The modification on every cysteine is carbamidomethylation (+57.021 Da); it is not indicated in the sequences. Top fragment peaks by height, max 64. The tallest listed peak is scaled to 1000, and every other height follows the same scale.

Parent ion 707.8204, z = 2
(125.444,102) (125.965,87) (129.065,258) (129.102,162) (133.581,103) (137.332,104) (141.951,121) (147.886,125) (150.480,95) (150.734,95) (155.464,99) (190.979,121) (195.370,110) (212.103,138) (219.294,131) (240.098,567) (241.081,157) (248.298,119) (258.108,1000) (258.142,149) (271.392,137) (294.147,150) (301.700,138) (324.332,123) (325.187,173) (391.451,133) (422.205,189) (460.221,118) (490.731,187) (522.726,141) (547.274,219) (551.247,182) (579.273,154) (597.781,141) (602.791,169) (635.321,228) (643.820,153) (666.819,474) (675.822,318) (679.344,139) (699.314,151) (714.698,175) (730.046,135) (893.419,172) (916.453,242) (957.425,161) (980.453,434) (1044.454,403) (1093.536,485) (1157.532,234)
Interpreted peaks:
  294.147 y2
  422.205 y3
  551.247 y4
  679.344 y5
  957.425 y7
  1044.454 y8
  522.726 y8²⁺
  1157.532 y9
  579.273 y9²⁺
  258.108 b2
  129.102 y1-H2O
  893.419 y7-CH4SO
  980.453 y8-CH4SO
  490.731 y8-CH4SO²⁺
  1093.536 y9-CH4SO
  547.274 y9-CH4SO²⁺
  240.098 b2-H2O
  241.081 b2-NH3
  675.822 p-CH4SO²⁺
  699.314 p-NH3²⁺
Best candidate: EQISM[Oxidation]MKEQM[Oxidation]K 60% / EQISMM[Oxidation]KEQM[Oxidation]K 35%
The peaks do not settle the modification site.

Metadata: Species: Flavobacterium johnsoniae UW101. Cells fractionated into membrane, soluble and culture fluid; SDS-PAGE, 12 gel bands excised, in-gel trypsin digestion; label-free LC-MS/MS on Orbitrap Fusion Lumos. The sample: strain: UW101; extract: SDS-PAGE gel bands, trypsin digest. The proteins underwent trypsin digestion. Instrument for these spectra: Orbitrap Fusion Lumos.